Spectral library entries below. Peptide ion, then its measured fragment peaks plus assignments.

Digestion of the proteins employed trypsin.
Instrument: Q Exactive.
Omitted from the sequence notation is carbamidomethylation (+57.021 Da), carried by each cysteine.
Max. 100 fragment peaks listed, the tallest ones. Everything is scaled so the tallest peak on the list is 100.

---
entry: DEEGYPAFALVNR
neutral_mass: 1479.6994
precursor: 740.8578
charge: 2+
peaks:
  102.056: 2  # imm. E
  136.076: 12  # imm. Y
  141.102: 2  # internal PA-28
  169.097: 4  # internal PA
  175.119: 4  # y1
  181.061: 2
  187.072: 3  # internal EG
  199.071: 2
  217.082: 15  # a2
  222.010: 2
  227.066: 1  # b2-18
  230.149: 1
  233.129: 1
  241.082: 1
  245.077: 26  # b2
  272.135: 1  # y2-17
  289.161: 3  # y2
  298.103: 1
  316.166: 3  # internal PAF
  335.125: 5
  336.120: 3
  344.109: 4
  356.107: 1  # b3-18
  363.119: 8
  374.119: 8  # b3
  387.203: 3  # internal PAFA
  388.230: 4  # y3
  413.131: 6  # b4-18
  431.140: 13  # b4
  444.257: 5  # y8^2+
  472.295: 1
  492.163: 8
  500.289: 3  # internal PAFAL
  501.315: 5  # y4
  548.199: 1
  549.185: 3
  566.210: 5
  572.352: 7  # y5
  719.417: 10  # y6
  790.459: 6  # y7
  870.484: 4  # y8-17
  887.509: 100  # y8
  1050.568: 5  # y9
  1088.495: 1
  1107.592: 10  # y10
  1236.638: 3  # y11
Confidence: 99%

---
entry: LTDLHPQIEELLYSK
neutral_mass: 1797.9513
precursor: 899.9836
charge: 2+
peaks:
  110.072: 74  # imm. H
  129.102: 33  # y1-18
  130.087: 9  # y1-17
  136.076: 45  # imm. Y
  147.112: 28  # y1
  178.134: 25
  185.092: 12
  216.134: 12  # y2-18
  226.119: 8  # internal PQ
  234.144: 58  # y2
  251.150: 15  # internal LH
  330.164: 28  # b3
  339.200: 13  # internal PQI
  397.207: 51  # y3
  400.255: 8
  443.248: 10  # b4
  510.295: 12  # y4
  552.316: 78  # a5
  580.311: 69  # b5
  597.290: 15  # internal PQIEE
  670.351: 13  # y11-17^2+
  678.863: 14  # y11^2+
  710.371: 33  # internal PQIEEL
  735.402: 12  # y12^2+
  805.431: 12  # b7
  823.447: 28
  1176.576: 38  # b10
  1219.659: 100  # y10
  1289.662: 33  # b11
  1290.659: 35  # b11 isotope
  1402.739: 41  # b12
  1565.774: 10
Confidence: 99%

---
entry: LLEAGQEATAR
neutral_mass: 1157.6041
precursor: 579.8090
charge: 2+
peaks:
  102.055: 15  # imm. E
  110.071: 18
  120.081: 4
  129.102: 68
  130.086: 6
  136.075: 17
  140.070: 6
  147.112: 8
  167.055: 5
  171.112: 6
  173.092: 5  # internal AT
  175.119: 36  # y1
  183.077: 5  # internal EA-18
  185.091: 4
  195.076: 7
  199.180: 85  # a2
  201.086: 7  # internal EA
  203.101: 4
  215.103: 6
  216.098: 4
  226.118: 5
  226.154: 15
  227.175: 41  # b2
  239.094: 5
  240.099: 5
  243.133: 6  # internal LE
  244.165: 7
  246.155: 4  # y2
  253.092: 7
  266.154: 5
  284.171: 23
  299.061: 20
  302.172: 4
  337.187: 6
  355.069: 6
  355.196: 7
  356.217: 4  # b3
  357.067: 4
  399.198: 4
  418.240: 19  # y4
  421.204: 5
  453.206: 5
  460.744: 6
  468.280: 5
  498.248: 4
  527.796: 19
  547.281: 22  # y5
  559.316: 13
  561.778: 5
  562.269: 4
  570.773: 5
  571.269: 5
  625.257: 4
  625.362: 6
  658.310: 4  # y6-17
  660.316: 5
  672.407: 4
  675.338: 13  # y6
  712.404: 9
  732.362: 60  # y7
  738.341: 19
  781.450: 6
  803.399: 64  # y8
  867.376: 23
  907.495: 6
  914.438: 5  # y9-18
  915.416: 7  # y9-17
  928.456: 4
  932.252: 4
  932.444: 100  # y9
  1045.529: 7  # y10
Confidence: 99%

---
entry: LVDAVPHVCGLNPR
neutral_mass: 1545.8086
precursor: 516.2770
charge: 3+
peaks:
  101.071: 8
  102.055: 3
  110.072: 12  # imm. H
  112.087: 3  # imm. R-17
  115.087: 9
  116.071: 2
  120.081: 16
  129.066: 2
  129.102: 15
  136.076: 6
  138.091: 3
  143.117: 2
  147.113: 3
  155.082: 2
  155.118: 3
  157.133: 3
  158.092: 2  # y1-17
  159.076: 7  # internal DA-28
  162.103: 2
  166.061: 11
  169.096: 2
  169.134: 4  # internal VP-28
  171.076: 4
  175.119: 22  # y1
  182.129: 36
  183.113: 31
  185.165: 83  # a2
  187.071: 21  # internal DA
  197.129: 2  # internal VP
  200.139: 16
  201.123: 3
  207.124: 7  # internal PH-28
  209.141: 3  # internal HV-28
  210.124: 7
  211.122: 6
  213.160: 18  # b2
  215.103: 4  # internal VD
  219.080: 4
  235.119: 44  # internal PH
  237.133: 3  # internal HV
  247.075: 3
  255.145: 3  # y2-17
  259.142: 3
  272.171: 3  # y2
  281.160: 2
  286.140: 21  # internal VDA
  291.672: 3
  328.187: 2  # b3
  334.189: 8  # internal VPH
  339.128: 2
  377.215: 10
  396.188: 9
  437.195: 3
  476.742: 32  # y8^2+
  481.734: 7
  494.230: 2
  509.620: 17
  524.283: 18
  525.268: 100  # y9^2+
  544.822: 3
  556.319: 10  # y5
  557.763: 3
  564.313: 3
  566.239: 4
  566.335: 66
  579.325: 3
  595.320: 19
  610.324: 3  # y11^2+
  622.287: 3
  623.845: 15
  624.345: 16
  635.350: 6
  642.340: 3
  650.365: 3
  659.365: 33
  667.833: 9  # y12^2+
  708.406: 8
  709.405: 12
  714.383: 3
  716.350: 44  # y6
  778.371: 3
  784.415: 9
  792.426: 4
  815.419: 45  # y7
  819.465: 13
  820.448: 9
  821.432: 3
  904.522: 21
  934.483: 2
  952.471: 14  # y8
  1049.531: 58  # y9
Confidence: 99%

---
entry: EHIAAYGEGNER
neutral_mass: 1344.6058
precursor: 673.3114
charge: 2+
peaks:
  110.071: 11  # imm. H
  129.102: 10
  147.112: 3
  166.060: 3
  175.119: 14  # y1
  214.117: 2
  221.104: 17
  223.154: 4  # internal HI-28
  226.153: 3
  227.101: 10
  234.145: 7
  236.968: 3
  239.111: 3  # a2
  244.092: 4  # internal NE
  244.166: 17
  249.098: 64  # b2-18
  250.078: 3
  251.151: 3  # internal HI
  267.109: 90  # b2
  316.150: 3
  333.212: 4
  334.188: 3
  341.145: 50
  350.178: 4
  362.183: 15  # b3-18
  380.192: 43  # b3
  412.219: 31
  423.185: 3
  433.215: 10  # b4-18
  440.214: 40
  447.255: 20
  451.226: 4  # b4
  475.219: 10  # y4
  504.254: 3  # b5-18
  509.228: 2
  522.267: 4  # b5
  527.243: 12
  545.250: 4
  576.295: 4
  586.276: 4
  604.270: 3  # y5
  608.779: 3  # y11^2+
  644.261: 3  # y6-17
  655.336: 10
  656.319: 8
  661.287: 23  # y6
  760.405: 4
  824.350: 33  # y7
  895.392: 38  # y8
  966.426: 100  # y9
  1079.510: 56  # y10
Confidence: 99%

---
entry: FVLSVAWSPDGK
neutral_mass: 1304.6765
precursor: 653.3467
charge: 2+
peaks:
  110.071: 18
  120.081: 100  # imm. F
  129.102: 29  # y1-18
  130.086: 11  # y1-17
  136.076: 60
  141.103: 8
  147.113: 7  # y1
  159.091: 27  # imm. W
  169.097: 8
  169.134: 8
  173.091: 6
  175.120: 5
  185.165: 11
  197.128: 8
  201.123: 10  # internal LS
  204.134: 10  # y2
  219.149: 85  # a2
  228.136: 6
  247.144: 52  # b2
  279.259: 6
  288.203: 7
  398.202: 8  # y4-18
  416.215: 68  # y4
  503.244: 49  # y5
  689.327: 24  # y6
  760.363: 28  # y7
  859.431: 18  # y8
  907.473: 7
  946.459: 32  # y9
  1004.523: 8
  1041.542: 7  # y10-18
  1059.547: 25  # y10
Confidence: 99%